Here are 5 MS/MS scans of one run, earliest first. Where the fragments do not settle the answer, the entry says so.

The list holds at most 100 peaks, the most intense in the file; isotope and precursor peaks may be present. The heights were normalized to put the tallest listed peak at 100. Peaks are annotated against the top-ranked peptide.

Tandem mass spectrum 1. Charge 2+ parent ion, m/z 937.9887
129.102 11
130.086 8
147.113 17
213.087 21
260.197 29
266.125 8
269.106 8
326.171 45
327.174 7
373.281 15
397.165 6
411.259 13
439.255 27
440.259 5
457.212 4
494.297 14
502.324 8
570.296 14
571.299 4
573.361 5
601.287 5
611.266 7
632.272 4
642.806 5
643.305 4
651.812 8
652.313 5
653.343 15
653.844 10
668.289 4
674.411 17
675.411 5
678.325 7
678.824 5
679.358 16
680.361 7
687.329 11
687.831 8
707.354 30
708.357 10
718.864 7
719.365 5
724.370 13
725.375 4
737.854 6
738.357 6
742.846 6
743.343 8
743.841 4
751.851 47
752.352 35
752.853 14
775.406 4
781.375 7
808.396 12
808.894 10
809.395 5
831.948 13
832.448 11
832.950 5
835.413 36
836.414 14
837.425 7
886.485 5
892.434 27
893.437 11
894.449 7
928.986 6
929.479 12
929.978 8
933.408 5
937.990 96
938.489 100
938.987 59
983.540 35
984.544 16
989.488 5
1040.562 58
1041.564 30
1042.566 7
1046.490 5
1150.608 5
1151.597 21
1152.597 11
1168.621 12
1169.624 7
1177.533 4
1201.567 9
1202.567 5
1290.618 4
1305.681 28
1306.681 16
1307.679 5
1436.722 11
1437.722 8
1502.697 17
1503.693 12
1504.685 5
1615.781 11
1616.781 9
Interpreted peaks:
m/z 147.113: y1 +K
m/z 260.197: y2 +I
m/z 373.281: y3 +I
m/z 502.324: y4 +E
m/z 573.361: y5 +A
m/z 674.411: y6 +T
m/z 886.485: y8 +PD
m/z 983.540: y9 +P
m/z 1040.562: y10 +G
m/z 1168.621: y11 +Q
m/z 1305.681: y12 +H
m/z 653.343: y12++
m/z 1436.722: y13 +M
m/z 718.864: y13++
m/z 775.406: y14++ +L
m/z 831.948: y15++ +L
m/z 213.087: b2 +PD
m/z 326.171: b3 +L
m/z 439.255: b4 +L
m/z 570.296: b5 +M
m/z 707.354: b6 +H
m/z 835.413: b7 +Q
m/z 892.434: b8 +G
m/z 989.488: b9 +P
m/z 1201.567: b11 +PD
m/z 601.287: b11++
m/z 651.812: b12++ +T
m/z 687.329: b13++ +A
m/z 1502.697: b14 +E
m/z 751.851: b14++
m/z 1615.781: b15 +I
m/z 808.396: b15++
m/z 129.102: y1-H2O
m/z 130.086: y1-NH3
m/z 1150.608: y11-H2O
m/z 1151.597: y11-NH3
m/z 642.806: b12-H2O++
m/z 678.325: b13-H2O++
m/z 742.846: b14-H2O++
m/z 743.343: b14-NH3++
m/z 411.259: a4
m/z 679.358: a6
m/z 928.986: parent-H2O++
m/z 929.479: parent-NH3++
m/z 937.990: parent++
m/z 266.125: int HQ
m/z 269.106: int MH
m/z 397.165: int MHQ
m/z 611.266: int PPDTAE
m/z 327.174: b3 M+1
m/z 440.259: b4 M+1
m/z 571.299: b5 M+1
m/z 643.305: b12-H2O++ M+1
m/z 652.313: b12++ M+1
m/z 653.844: y12++ M+1
m/z 675.411: y6 M+1
m/z 678.824: b13-H2O++ M+1
m/z 680.361: a6 M+1
m/z 687.831: b13++ M+1
m/z 708.357: b6 M+1
m/z 719.365: y13++ M+1
m/z 743.841: b14-NH3++ M+1
m/z 752.352: b14++ M+1
m/z 752.853: b14++ M+2
m/z 808.894: b15++ M+1
m/z 809.395: b15++ M+2
m/z 832.448: y15++ M+1
m/z 832.950: y15++ M+2
m/z 836.414: b7 M+1
m/z 837.425: b7 M+2
m/z 893.437: b8 M+1
m/z 929.978: parent-NH3++ M+1
m/z 938.489: parent++ M+1
m/z 938.987: parent++ M+2
m/z 984.544: y9 M+1
m/z 1041.564: y10 M+1
m/z 1042.566: y10 M+2
m/z 1152.597: y11-NH3 M+1
m/z 1169.624: y11 M+1
m/z 1202.567: b11 M+1
m/z 1306.681: y12 M+1
m/z 1307.679: y12 M+2
m/z 1437.722: y13 M+1
m/z 1503.693: b14 M+1
m/z 1504.685: b14 M+2
m/z 1616.781: b15 M+1
Putative peptide: PDLLMHQGPPDTAEIIK
Confidence: 99%
Also possible: -
Modifications: none

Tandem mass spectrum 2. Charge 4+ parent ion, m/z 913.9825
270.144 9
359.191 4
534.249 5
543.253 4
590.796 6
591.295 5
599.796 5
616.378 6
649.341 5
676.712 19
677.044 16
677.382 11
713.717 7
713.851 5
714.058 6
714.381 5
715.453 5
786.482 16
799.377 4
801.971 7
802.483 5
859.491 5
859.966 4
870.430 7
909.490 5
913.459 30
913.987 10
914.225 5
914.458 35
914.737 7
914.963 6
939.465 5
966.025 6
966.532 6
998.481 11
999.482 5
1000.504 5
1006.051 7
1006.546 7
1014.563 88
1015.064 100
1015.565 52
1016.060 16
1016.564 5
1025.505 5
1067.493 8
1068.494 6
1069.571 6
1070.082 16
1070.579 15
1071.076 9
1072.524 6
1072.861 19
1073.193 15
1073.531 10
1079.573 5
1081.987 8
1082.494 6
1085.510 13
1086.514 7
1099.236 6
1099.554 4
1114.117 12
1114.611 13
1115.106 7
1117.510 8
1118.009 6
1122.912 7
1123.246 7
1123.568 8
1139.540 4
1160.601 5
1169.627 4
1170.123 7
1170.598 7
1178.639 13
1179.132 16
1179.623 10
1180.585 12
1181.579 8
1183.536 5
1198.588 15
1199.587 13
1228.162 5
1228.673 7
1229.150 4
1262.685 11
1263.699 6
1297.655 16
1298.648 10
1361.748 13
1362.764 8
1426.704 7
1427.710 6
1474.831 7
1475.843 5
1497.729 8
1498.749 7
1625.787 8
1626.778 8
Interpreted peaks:
m/z 616.378: y5
m/z 715.453: y6 +V
m/z 786.482: y7 +A
m/z 1262.685: y11
m/z 1361.748: y12 +V
m/z 1474.831: y13 +L
m/z 801.971: y14++ +K
m/z 859.491: y15++ +D
m/z 966.025: y17++ +NV
m/z 1014.563: y18++ +P
m/z 676.712: y18+++
m/z 1114.117: y20++ +AQ
m/z 1178.639: y21++ +E
m/z 1228.162: y22++ +V
m/z 359.191: b4
m/z 799.377: b8
m/z 870.430: b9 +A
m/z 998.481: b10 +Q
m/z 1085.510: b11 +S
m/z 543.253: b11++
m/z 1198.588: b12 +L
m/z 599.796: b12++
m/z 1297.655: b13 +V
m/z 649.341: b13++
m/z 1426.704: b14 +E
m/z 713.851: b14++
m/z 1497.729: b15 +A
m/z 1625.787: b16 +Q
m/z 1006.051: y18-NH3++
m/z 1069.571: y19-H2O++
m/z 1070.082: y19-NH3++
m/z 1169.627: y21-H2O++
m/z 1170.123: y21-NH3++
m/z 270.144: b3-H2O
m/z 1067.493: b11-H2O
m/z 534.249: b11-H2O++
m/z 1180.585: b12-H2O
m/z 590.796: b12-H2O++
m/z 1170.598: a12
m/z 909.490: parent-H2O++++
m/z 913.987: parent++++
m/z 591.295: b12-H2O++ M+1
m/z 677.044: y18+++ M+1
m/z 677.382: y18+++ M+2
m/z 966.532: y17++ M+1
m/z 999.482: b10 M+1
m/z 1006.546: y18-NH3++ M+1
m/z 1015.064: y18++ M+1
m/z 1015.565: y18++ M+2
m/z 1016.060: y18++ M+3
m/z 1068.494: b11-H2O M+1
m/z 1070.579: y19-NH3++ M+1
m/z 1071.076: y19-NH3++ M+2
m/z 1086.514: b11 M+1
m/z 1114.611: y20++ M+1
m/z 1115.106: y20++ M+2
m/z 1179.132: y21++ M+1
m/z 1181.579: b12-H2O M+1
m/z 1199.587: b12 M+1
m/z 1228.673: y22++ M+1
m/z 1263.699: y11 M+1
m/z 1298.648: b13 M+1
m/z 1427.710: b14 M+1
m/z 1475.843: y13 M+1
m/z 1626.778: b16 M+1
Putative peptide: SSLATMAHAQSLVEAQPNVDKLVED[Dehydrated]HLAVQSLIR
Confidence: 65%
Also possible: SSLATMAHAQSLVEAQPNVDKLVE[Dehydrated]DHLAVQSLIR (25%)
Protein: 2-oxoglutarate dehydrogenase complex component E1 (Ogdh, Q60597) | Residues: 102-135 | Organism: Mus musculus

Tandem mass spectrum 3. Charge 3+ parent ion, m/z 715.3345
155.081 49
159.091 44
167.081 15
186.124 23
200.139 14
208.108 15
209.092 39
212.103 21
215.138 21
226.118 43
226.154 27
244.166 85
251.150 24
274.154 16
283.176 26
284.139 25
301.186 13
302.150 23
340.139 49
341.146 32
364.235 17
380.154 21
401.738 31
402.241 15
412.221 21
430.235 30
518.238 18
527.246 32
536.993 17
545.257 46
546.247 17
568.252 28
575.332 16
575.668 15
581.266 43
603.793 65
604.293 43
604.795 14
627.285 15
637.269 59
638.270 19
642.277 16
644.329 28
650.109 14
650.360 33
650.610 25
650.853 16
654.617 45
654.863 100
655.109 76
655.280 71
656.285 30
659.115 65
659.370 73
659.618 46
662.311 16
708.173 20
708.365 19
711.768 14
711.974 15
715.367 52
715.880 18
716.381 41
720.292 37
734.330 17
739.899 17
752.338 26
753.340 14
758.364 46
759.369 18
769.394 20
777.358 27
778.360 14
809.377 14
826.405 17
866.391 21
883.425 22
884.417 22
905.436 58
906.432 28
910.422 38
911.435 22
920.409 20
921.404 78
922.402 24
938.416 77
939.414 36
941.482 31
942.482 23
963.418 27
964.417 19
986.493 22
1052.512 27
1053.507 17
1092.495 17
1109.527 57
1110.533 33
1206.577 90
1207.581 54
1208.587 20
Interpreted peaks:
m/z 244.166: y2 +PK
m/z 430.235: y4 +GE
m/z 545.257: y5 +D
m/z 644.329: y6 +V
m/z 758.364: y7 +N
m/z 905.436: y8 +F
m/z 1052.512: y9 +F
m/z 1109.527: y10 +G
m/z 1206.577: y11 +P
m/z 603.793: y11++
m/z 340.139: b2 +HW[Oxidation]
m/z 568.252: b4 +LD
m/z 655.280: b5 +S
m/z 752.338: b6 +P
m/z 938.416: b7 +W
m/z 518.238: b8++ +P
m/z 1092.495: b9 +G
m/z 226.154: y2-H2O
m/z 412.221: y4-H2O
m/z 527.246: y5-H2O
m/z 637.269: b5-H2O
m/z 734.330: b6-H2O
m/z 920.409: b7-H2O
m/z 627.285: a5
m/z 910.422: a7
m/z 302.150: int PGF
m/z 159.091: immonium W
m/z 604.293: y11++ M+1
m/z 604.795: y11++ M+2
m/z 638.270: b5-H2O M+1
m/z 656.285: b5 M+1
m/z 753.340: b6 M+1
m/z 759.369: y7 M+1
m/z 906.432: y8 M+1
m/z 939.414: b7 M+1
m/z 1053.507: y9 M+1
m/z 1110.533: y10 M+1
m/z 1207.581: y11 M+1
m/z 1208.587: y11 M+2
Putative peptide: HW[Oxidation]LDSPWPGFFNVDGEPK
Confidence: 65%
Also possible: H[Oxidation]WLDSPWPGFFNVDGEPK (10%)

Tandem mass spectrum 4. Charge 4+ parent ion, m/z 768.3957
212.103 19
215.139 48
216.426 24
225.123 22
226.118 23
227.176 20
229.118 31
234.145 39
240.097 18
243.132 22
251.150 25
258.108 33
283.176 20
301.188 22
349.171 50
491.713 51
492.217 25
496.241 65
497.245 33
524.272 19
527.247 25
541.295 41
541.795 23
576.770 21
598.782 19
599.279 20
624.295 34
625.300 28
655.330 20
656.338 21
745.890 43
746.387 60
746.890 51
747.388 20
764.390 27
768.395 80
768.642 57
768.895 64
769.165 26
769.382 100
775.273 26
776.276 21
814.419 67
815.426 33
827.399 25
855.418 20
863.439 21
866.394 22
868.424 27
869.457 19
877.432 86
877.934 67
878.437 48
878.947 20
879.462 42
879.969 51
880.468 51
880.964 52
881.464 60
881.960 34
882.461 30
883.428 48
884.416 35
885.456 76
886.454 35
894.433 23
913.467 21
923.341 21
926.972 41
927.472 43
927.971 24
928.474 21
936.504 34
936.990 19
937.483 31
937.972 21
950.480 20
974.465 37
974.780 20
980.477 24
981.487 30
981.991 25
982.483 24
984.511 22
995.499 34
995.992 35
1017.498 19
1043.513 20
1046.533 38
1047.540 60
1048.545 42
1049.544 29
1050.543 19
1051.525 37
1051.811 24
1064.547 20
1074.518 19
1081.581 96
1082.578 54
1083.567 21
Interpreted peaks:
m/z 814.419: y7
m/z 885.456: y8 +A
m/z 984.511: y9 +V
m/z 1081.581: y10 +P
m/z 541.295: y10++
m/z 995.499: b17++
m/z 868.424: y8-NH3
m/z 1064.547: y10-NH3
m/z 768.395: parent++++
m/z 541.795: y10++ M+1
m/z 768.642: parent++++ M+1
m/z 768.895: parent++++ M+2
m/z 815.426: y7 M+1
m/z 886.454: y8 M+1
m/z 1082.578: y10 M+1
Putative peptide: SIIQEFPEITILTTEVHPVAPTHFGQK + a potassium ion in place of a proton (+37.956 Da) (site open)
Confidence: 40%
Also possible: -

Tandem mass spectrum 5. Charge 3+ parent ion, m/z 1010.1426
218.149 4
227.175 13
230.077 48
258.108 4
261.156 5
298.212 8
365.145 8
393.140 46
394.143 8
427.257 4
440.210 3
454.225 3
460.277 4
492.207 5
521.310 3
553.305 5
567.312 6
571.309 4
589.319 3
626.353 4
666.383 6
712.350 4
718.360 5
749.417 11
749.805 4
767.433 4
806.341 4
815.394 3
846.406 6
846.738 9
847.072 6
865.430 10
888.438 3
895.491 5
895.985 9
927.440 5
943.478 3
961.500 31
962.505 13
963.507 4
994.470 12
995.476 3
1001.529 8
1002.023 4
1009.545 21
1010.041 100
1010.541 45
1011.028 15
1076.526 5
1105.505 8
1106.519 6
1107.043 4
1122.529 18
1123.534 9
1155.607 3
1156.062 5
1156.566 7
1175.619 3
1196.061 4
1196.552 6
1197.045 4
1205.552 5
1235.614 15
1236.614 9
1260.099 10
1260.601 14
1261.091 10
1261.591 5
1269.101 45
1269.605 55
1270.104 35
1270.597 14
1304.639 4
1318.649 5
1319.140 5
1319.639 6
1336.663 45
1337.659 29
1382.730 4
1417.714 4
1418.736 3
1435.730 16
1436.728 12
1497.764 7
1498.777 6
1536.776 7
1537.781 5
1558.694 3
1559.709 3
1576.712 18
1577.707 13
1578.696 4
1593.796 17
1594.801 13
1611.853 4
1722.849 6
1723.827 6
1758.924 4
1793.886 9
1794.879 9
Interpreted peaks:
m/z 749.417: y6
m/z 961.500: y8 +PD
m/z 1076.526: y9 +D
m/z 1304.639: y11 +EV
m/z 1417.714: y12 +I
m/z 1156.062: y20++
m/z 1269.101: y22++ +PE
m/z 1318.649: y23++ +V
m/z 230.077: b2 +DN
m/z 393.140: b3 +Y
m/z 492.207: b4 +V
m/z 1260.099: y22-H2O++
m/z 365.145: a3
m/z 394.143: b3 M+1
m/z 962.505: y8 M+1
m/z 963.507: y8 M+2
m/z 1156.566: y20++ M+1
m/z 1260.601: y22-H2O++ M+1
m/z 1269.605: y22++ M+1
m/z 1270.104: y22++ M+2
m/z 1270.597: y22++ M+3
m/z 1319.140: y23++ M+1
m/z 1319.639: y23++ M+2
Putative peptide: DNYVPEVSALDQEIIEVDPDTKEMLK and a potassium ion in place of a proton (+37.956 Da), position not fixed by the fragments
Confidence: 40%
Also possible: -

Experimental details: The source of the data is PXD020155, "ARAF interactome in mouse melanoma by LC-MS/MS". Sampled organism(s): Mus musculus. Conditions of this sample: strain: NRAS-mutated mouse melanoma cells; material: cultured melanoma cells; medium: HAM F-12 with 10% fetal bovine serum; extract: anti-ARAF immunoprecipitation, on-bead tryptic digest. The proteins were cleaved with trypsin. Mass spectrometer: Q Exactive HF-X. Fragmentation method: HCD.